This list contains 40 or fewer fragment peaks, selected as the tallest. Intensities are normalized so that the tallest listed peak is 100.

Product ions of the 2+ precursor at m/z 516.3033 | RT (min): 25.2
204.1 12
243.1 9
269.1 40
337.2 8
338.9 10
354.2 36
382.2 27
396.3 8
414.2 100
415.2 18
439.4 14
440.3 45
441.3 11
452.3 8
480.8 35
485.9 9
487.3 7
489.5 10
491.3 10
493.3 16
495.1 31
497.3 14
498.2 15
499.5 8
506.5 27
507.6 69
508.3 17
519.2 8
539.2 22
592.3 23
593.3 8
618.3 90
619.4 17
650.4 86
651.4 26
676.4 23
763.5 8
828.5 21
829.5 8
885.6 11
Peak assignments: no ion series assigned
Best hit: none found
Neutral mass: 1030.592 Da

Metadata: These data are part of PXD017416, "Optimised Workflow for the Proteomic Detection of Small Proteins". The sample was taken from Bacillus subtilis subsp. subtilis str. 168. Protein digestion was performed with trypsin. Which fragmentation method? CID. Expect fragment mass errors of up to 0.5 m/z.